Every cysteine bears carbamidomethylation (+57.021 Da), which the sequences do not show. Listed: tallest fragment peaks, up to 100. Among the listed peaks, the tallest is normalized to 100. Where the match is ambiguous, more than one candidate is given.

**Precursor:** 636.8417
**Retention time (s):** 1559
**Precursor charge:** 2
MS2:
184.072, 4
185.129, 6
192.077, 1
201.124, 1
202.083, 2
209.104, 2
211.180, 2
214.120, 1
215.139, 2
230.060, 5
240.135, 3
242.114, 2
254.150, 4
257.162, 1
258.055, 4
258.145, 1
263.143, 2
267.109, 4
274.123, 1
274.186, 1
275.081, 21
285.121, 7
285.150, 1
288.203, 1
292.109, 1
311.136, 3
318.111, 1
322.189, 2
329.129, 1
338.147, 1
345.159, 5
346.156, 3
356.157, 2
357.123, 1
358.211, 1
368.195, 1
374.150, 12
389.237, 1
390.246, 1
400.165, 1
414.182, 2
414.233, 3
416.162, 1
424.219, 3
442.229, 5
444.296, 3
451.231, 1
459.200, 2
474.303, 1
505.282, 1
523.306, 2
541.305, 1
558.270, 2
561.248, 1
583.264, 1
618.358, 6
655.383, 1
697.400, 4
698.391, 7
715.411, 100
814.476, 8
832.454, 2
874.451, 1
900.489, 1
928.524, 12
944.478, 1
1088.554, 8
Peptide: AICNVPGSSLVR
Posterior probability: 99%
PTMs: only the fixed ones | Calculated mass: 1271.6656 Da | Precursor error: +2.5 ppm | Explained intensity: 71% | Precursor neutral mass: 1271.669 Da
Fragment matches:
274.186: y2
474.303: y4
618.358: y6
715.411: y7
358.211: y7 2+
814.476: y8
928.524: y9
1088.554: y10
185.129: b2
345.159: b3
459.200: b4
558.270: b5
257.162: y2-NH3
697.400: y7-H2O
698.391: y7-NH3
201.124: SL internal
214.120: NV internal
242.114: PGS internal
254.150: VPG internal
274.123: IC internal
275.081: CN internal
368.195: NVPG internal
374.150: CNV internal
442.229: PGSSL internal

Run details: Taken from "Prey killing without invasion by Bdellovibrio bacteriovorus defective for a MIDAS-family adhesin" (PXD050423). The sample: organism: Escherichia coli prey with Bdellovibrio bacteriovorus predator; strain: B. bacteriovorus HD100 Δbd0875 on E. coli S17-1; material: empty bdelloplasts enriched by Percoll gradient; genotype: predator deletion of bd0875 (MIDAS adhesin). Digestion protease: trypsin. Acquisition: HCD on Q Exactive.